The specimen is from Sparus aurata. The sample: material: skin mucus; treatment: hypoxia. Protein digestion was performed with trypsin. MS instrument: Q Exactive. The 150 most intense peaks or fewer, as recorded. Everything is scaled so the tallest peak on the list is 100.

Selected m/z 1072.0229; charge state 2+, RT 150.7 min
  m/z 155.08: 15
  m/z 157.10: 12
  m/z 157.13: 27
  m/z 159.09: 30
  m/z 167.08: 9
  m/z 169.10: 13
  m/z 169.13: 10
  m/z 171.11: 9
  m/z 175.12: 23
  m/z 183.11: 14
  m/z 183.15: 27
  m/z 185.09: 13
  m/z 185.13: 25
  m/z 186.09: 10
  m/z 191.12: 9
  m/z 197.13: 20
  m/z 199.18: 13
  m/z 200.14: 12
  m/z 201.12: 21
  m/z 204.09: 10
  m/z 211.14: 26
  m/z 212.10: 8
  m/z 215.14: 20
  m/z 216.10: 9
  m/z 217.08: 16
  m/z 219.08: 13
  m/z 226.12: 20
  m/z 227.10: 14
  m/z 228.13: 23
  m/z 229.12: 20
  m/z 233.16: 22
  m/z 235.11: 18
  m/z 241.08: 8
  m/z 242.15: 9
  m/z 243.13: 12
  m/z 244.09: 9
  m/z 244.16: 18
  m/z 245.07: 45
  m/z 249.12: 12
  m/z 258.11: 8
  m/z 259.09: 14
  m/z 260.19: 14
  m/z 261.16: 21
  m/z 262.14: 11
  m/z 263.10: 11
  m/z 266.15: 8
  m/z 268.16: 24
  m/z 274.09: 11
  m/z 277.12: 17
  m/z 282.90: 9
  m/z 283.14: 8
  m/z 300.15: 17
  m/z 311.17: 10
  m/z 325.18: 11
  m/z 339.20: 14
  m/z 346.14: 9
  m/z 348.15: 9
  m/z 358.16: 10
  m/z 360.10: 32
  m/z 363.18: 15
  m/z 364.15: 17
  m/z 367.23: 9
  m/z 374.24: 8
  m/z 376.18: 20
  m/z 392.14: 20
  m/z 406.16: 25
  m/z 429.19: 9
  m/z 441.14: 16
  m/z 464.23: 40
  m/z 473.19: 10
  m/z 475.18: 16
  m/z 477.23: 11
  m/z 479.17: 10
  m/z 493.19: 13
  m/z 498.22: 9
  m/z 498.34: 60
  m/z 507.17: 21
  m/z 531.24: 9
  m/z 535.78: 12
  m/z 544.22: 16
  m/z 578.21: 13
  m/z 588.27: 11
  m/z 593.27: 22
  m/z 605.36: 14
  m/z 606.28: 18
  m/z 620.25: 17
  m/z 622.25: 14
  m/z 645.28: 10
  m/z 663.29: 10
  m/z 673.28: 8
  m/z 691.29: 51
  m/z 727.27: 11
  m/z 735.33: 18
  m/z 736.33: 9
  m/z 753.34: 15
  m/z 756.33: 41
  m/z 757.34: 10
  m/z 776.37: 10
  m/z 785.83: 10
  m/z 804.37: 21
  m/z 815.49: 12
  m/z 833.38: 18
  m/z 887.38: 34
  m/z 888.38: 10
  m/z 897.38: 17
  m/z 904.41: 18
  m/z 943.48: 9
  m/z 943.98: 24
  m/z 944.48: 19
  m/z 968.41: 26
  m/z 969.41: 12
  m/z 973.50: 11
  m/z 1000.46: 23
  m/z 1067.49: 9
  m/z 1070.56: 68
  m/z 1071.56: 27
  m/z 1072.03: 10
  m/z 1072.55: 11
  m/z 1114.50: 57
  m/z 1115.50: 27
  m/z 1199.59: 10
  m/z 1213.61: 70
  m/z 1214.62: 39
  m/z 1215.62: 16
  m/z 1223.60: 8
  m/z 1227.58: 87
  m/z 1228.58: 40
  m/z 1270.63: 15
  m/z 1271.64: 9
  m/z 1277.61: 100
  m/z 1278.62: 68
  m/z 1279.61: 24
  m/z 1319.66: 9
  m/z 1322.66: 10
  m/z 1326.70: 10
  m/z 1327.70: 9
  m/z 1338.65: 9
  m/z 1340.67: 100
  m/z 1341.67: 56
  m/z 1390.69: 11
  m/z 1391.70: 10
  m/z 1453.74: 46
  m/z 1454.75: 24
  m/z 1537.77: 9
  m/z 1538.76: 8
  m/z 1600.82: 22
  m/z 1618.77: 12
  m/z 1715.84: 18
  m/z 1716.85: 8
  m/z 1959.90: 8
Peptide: LSFEEFLPLVAGLSM(ox)AC(cam)DK
Posterior probability: 0.90
Modified residues: oxidation on M15 and carbamidomethylation on C17; Elemental formula: C96H151N21O30S2; Calculated monoisotopic mass: 2142.0377 Da; Cleavages seen: 9 of 18; Measured neutral mass: 2142.031 Da; Order not fixed by the main ion series: L1-S2, F3-E4, P8-V10, G12-L13, S14-C17, D18-K19
Peak assignments: 262.14 y2 +DK; 727.27 y6; 897.38 y8 +GL; 968.41 y9 +A; 1277.61 y12 +PLV; 1390.69 y13 +L; 1537.77 y14 +F; 201.12 b2 +LS; 477.23 b4 +FE; 606.28 b5 +E; 753.34 b6 +F; 833.38 y8-CH4SO; 904.41 y9-CH4SO; 1213.61 y12-CH4SO; 1326.70 y13-CH4SO; 183.11 b2-H2O; 588.27 b5-H2O; 735.33 b6-H2O; 736.33 b6-H2O+i; 969.41 y9+i; 1214.62 y12-CH4SO+i; 1215.62 y12-CH4SO+2i; 1278.62 y12+i; 1279.61 y12+2i; 1327.70 y13-CH4SO+i; 1391.70 y13+i; 1538.76 y14+i